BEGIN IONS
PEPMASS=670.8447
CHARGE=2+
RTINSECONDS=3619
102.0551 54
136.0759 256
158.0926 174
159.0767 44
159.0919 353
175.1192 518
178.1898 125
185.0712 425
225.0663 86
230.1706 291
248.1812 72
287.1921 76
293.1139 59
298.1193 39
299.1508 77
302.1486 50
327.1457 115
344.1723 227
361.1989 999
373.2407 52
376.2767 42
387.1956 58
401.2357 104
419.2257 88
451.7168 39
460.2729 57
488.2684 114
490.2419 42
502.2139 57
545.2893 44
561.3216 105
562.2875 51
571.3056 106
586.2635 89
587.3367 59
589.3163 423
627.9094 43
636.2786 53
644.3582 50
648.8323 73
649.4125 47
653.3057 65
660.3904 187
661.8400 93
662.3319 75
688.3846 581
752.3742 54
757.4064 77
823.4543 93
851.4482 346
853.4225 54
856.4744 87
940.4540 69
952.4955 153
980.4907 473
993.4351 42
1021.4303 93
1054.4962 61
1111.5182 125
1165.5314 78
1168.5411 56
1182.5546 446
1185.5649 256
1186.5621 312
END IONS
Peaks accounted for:
175.1192	y1 +R
361.1989	y2 +W
490.2419	y3 +E
653.3057	y4 +Y
752.3742	y5 +V
853.4225	y6 +T
940.4540	y7 +S
1054.4962	y8 +N
287.1921	b1 +(tmt)-G
401.2357	b2 +N
488.2684	b3 +S
589.3163	b4 +T
688.3846	b5 +V
851.4482	b6 +Y
980.4907	b7 +E
158.0926	y1-NH3
344.1723	y2-NH3
636.2786	y4-NH3
571.3056	b4-H2O
373.2407	a2
460.2729	a3
561.3216	a4
660.3904	a5
823.4543	a6
952.4955	a7
661.8400	parent-H2O++
662.3319	parent-NH3++
293.1139	int YE
102.0551	immonium E
136.0759	immonium Y
159.0919	immonium W
230.1706	tag ion
Assignment: (tmt)-GNSTVYEWR
Reliability: 0.99
Theoretical neutral mass: 1339.6724 Da | Intensity explained: 66% | Protein: CDK5 regulatory subunit-associated protein 3 (CDK5RAP3, Q96JB5) | Residues: 234-242 | Protein's organism: Homo sapiens | Order not fixed by the main ion series: none

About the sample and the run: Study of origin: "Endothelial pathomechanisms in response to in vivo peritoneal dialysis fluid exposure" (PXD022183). Source organism: Homo sapiens. The protein sample was treated with trypsin for digestion. The peptide ions were fragmented by HCD; the mass spectrometer was Q Exactive.